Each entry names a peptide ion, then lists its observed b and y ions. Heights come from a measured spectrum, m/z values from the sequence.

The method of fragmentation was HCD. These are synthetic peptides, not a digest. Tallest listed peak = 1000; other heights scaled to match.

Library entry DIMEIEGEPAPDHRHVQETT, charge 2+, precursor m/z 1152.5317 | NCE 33
221.113: 30 y2
229.118: 470 b2
360.159: 450 b3
478.214: 40 y4
489.201: 1000 b4
602.285: 190 b5
610.294: 190 y10++
645.813: 40 y11++
694.339: 340 y12++
714.342: 100 y6
731.328: 80 b6
787.371: 220 y14++
788.349: 90 b7
851.893: 80 y15++
864.394: 170 b15++
870.443: 230 y7
908.435: 140 y16++
913.928: 110 b16++
917.392: 100 b8
972.956: 80 y17++
977.957: 160 b17++
1007.502: 870 y8
1038.476: 150 y18++
1042.479: 130 b18++
1093.003: 50 b19++
1095.018: 50 y19++
1122.529: 30 y9
1219.581: 280 y10
1290.619: 50 y11
1387.671: 520 y12
1573.735: 50 y14

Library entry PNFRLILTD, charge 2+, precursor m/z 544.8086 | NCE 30
134.045: 150 y1
212.103: 200 b2
235.092: 1000 y2
314.682: 170 b5++
348.177: 150 y3
371.224: 550 b6++
427.766: 440 b7++
478.290: 190 b8++
515.273: 70 b4
628.357: 240 b5
730.446: 70 y6
741.441: 880 b6
854.525: 910 b7
877.514: 240 y7
955.572: 70 b8
991.557: 270 y8

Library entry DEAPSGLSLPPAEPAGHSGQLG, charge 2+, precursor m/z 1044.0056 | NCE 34
245.077: 190 b2
316.114: 140 b3
413.167: 20 b4
461.235: 20 y5
557.220: 50 b6
598.294: 100 y6
609.299: 60 y13++
655.316: 130 y7
670.304: 110 b7
726.353: 30 y8
823.406: 580 y9
870.420: 40 b9
952.448: 60 y10
1023.485: 70 y11
1120.538: 200 y12
1217.591: 1000 y13
1330.675: 30 y14
1417.707: 20 y15